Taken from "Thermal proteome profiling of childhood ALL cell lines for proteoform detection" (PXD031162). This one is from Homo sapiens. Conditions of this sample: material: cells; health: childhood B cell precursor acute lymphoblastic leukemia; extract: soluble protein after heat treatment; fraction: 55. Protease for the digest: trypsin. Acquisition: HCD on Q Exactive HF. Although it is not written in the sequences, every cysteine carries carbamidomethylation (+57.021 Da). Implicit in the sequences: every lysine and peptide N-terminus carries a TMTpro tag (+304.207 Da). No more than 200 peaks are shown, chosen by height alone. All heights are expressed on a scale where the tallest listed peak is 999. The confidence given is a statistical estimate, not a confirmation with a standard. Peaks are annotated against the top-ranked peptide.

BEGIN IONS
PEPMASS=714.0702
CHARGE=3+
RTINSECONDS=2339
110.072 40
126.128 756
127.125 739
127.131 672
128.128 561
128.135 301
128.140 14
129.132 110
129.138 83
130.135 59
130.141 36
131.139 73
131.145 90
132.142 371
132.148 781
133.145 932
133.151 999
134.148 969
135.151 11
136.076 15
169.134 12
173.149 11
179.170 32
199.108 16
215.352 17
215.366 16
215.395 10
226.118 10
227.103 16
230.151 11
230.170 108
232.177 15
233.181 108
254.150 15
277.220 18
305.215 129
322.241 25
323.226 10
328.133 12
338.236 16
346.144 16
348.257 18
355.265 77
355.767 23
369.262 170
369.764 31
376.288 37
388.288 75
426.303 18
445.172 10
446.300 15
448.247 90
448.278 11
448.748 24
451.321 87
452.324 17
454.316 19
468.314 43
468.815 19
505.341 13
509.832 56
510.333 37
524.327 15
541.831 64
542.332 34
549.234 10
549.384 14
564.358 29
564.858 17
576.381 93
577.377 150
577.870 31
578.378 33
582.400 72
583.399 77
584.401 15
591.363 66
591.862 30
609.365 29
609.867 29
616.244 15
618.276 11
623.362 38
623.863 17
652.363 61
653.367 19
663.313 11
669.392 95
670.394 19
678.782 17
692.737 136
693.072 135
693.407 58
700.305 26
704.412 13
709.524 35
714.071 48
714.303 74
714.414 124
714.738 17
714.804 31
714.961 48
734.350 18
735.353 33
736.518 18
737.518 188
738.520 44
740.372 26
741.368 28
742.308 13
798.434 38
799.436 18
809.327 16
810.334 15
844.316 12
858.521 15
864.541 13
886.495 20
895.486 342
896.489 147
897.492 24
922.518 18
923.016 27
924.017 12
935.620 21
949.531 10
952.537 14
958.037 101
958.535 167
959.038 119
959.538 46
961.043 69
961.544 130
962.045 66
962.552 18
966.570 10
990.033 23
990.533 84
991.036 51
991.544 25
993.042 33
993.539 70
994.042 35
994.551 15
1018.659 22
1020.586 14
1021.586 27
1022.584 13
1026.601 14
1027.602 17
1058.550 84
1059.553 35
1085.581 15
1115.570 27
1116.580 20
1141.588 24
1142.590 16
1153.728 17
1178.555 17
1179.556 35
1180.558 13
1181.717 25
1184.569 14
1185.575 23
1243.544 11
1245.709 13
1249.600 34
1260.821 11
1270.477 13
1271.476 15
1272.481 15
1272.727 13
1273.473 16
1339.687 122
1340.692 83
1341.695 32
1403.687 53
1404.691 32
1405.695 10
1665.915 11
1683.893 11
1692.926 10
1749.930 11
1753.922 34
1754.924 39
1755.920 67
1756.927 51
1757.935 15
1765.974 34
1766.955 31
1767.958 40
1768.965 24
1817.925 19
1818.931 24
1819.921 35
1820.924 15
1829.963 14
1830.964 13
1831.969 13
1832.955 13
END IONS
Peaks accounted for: 133.151 tag reporter, 134.148 tag reporter, 133.145 tag reporter, 132.148 tag reporter, 126.128 tag reporter, 127.125 tag reporter, 127.131 tag reporter, 128.128 tag reporter, 132.142 tag reporter, 895.486 y4+, 128.135 tag reporter, 737.518 b1+, 369.262 b1++, 896.489 y4+ isotope, 692.737 prec-CH4SO+++, 693.072 prec-CH4SO+++ isotope, 305.215 tag ion, 1339.687 y8-CH4SO+, 129.132 tag reporter, 669.392 y2+, 448.247 y4++, 131.145 tag reporter, 451.321 y1+, 1058.550 y5+, 129.138 tag reporter, 1340.692 y8-CH4SO+ isotope, 131.139 tag reporter, 541.831 b4++, 652.363 y2-NH3+, 130.135 tag reporter, 693.407 prec-CH4SO+++ 2nd isotope, 1403.687 y8+, 714.071 prec+++, 738.520 b1+ isotope, 468.314 b3++, 798.434 y3+, 623.362 b5++, 130.141 tag reporter, 1059.553 y5+ isotope, 709.524 a1+, 542.332 b4++ isotope, 1404.691 y8+ isotope, 1341.695 y8-CH4SO+ 2nd isotope, 369.764 b1++ isotope, 1181.717 b5-CH4SO+, 897.492 y4+ 2nd isotope, 1141.588 y6-CH4SO+, 448.748 y4++ isotope, 1018.659 b4-CH4SO+, 935.620 b3+, 653.367 y2-NH3+ isotope, 670.394 y2+ isotope, 468.815 b3++ isotope, 799.436 y3+ isotope, 452.324 y1+ isotope, 623.863 b5++ isotope, 346.144 int(PTM[Oxidation]), 1142.590 y6-CH4SO+ isotope, 136.076 Y immonium, 128.140 tag reporter, 1245.709 b5+, 328.133 int(PTM[Oxidation]-H2O), 135.151 tag reporter, 445.172 int(PEW[Dioxidation]), 1405.695 y8+ 2nd isotope
Assignment: KPTM[Oxidation]YPEW[Dioxidation]K (probable)
PTMs: oxidation on M4 and dioxidation on W8
Theoretical neutral mass: 2139.1856 Da
Intensity explained: 71%
Bonds covered: 7 of 8
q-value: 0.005
Measured neutral mass: 2139.189 Da
Residues whose order the peaks leave open: P2-T3